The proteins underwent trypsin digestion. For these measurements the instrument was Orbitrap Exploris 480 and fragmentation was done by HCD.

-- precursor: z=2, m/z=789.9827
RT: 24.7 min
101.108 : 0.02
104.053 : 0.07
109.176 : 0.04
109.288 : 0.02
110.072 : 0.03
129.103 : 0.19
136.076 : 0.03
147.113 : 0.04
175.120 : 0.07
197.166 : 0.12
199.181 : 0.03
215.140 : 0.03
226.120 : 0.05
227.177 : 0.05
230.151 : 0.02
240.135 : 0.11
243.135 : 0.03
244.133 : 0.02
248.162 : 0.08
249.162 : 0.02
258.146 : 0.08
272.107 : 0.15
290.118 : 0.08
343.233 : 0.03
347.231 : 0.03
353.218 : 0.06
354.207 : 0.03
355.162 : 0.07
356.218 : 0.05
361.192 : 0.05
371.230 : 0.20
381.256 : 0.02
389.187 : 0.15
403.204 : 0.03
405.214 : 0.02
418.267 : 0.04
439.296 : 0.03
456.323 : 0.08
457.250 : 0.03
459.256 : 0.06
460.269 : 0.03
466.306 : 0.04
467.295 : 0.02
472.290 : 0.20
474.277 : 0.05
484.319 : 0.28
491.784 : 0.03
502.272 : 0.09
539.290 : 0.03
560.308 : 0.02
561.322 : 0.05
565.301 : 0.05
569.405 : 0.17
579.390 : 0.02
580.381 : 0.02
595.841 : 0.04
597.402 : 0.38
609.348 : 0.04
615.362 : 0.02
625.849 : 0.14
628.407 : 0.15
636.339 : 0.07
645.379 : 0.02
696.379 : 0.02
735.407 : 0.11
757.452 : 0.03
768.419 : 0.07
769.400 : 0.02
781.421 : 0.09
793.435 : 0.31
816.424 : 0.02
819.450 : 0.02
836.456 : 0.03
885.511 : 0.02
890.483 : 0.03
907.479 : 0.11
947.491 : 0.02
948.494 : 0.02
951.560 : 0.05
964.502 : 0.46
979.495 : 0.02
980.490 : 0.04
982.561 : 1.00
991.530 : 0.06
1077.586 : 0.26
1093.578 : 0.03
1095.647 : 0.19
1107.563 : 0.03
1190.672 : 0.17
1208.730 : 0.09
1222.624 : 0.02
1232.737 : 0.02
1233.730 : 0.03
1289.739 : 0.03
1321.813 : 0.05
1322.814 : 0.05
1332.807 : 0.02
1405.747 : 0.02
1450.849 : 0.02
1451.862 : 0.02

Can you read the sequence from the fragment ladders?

Neutral mass 1577.951 Da (precursor m/z 789.9827, 2+).

y series | from C-terminus | start H2O + H+ (19.018):
y1 147.113: +128.095 = K
y2 248.162: +101.049 = T
y3 347.231: +99.069 = V
y4 418.267: +71.036 = A
y6 628.407: +210.140 = possibly L/I + P
y7 757.452: +129.045 = E
y8 885.511: +128.059 = Q
y9 982.561: +97.050 = P
y10 1095.647: +113.086 = L/I
y11 1208.730: +113.083 = L/I
y12 1321.813: +113.083 = L/I
y13 1450.849: +129.036 = E
Remainder from the last y ion to MH+: 128.11 = K

Reading from the N-terminal end, the b series starts at a proton (1.007):
b2 258.146: +257.139 = possibly E + K, or R + T
b3 371.230: +113.084 = L/I
b4 484.319: +113.089 = L/I
b5 597.402: +113.083 = L/I
b ion 951.560: +354.158 = an open gap
b ion 1232.737: +281.177 = an open gap
Interval from the last b ion to the full peptide (MH+ less H2O): 328.21 = an open gap

What the steps support is KELLLPQE(210.140 Da)AVTK; they leave the rest open. L = Leu or Ile.

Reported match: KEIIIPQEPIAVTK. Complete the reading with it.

PI accounts for the 210.140 gap (calc. 210.137).
Whole peptide: calculated 1577.939 Da, measured 1577.951.

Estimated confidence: 99%
Ion assignments: 147.113 (y(1)); 248.162 (y(2)); 347.231 (y(3)); 418.267 (y(4)); 628.407 (y(6)); 757.452 (y(7)); 885.511 (y(8)); 982.561 (y(9)); 491.784 (y(9)++); 1095.647 (y(10)); 1208.730 (y(11)); 1321.813 (y(12)); 1450.849 (y(13)); 258.146 (b(2)); 371.230 (b(3)); 484.319 (b(4)); 597.402 (b(5)); 951.560 (b(8)); 1232.737 (b(11)); 129.103 (y(1)-H2O); 240.135 (b(2)-H2O); 353.218 (b(3)-H2O); 354.207 (b(3)-NH3); 466.306 (b(4)-H2O); 579.390 (b(5)-H2O); 101.108 (a(1)); 230.151 (a(2)); 343.233 (a(3)); 456.323 (a(4)); 569.405 (a(5)); 355.162 (int. PQE); 356.218 (int. EII); 565.301 (int. PQEPI); 636.339 (int. PQEPIA); 1233.730 (b(11) iso1); 1322.814 (y(12) iso1); 1451.862 (y(13) iso1)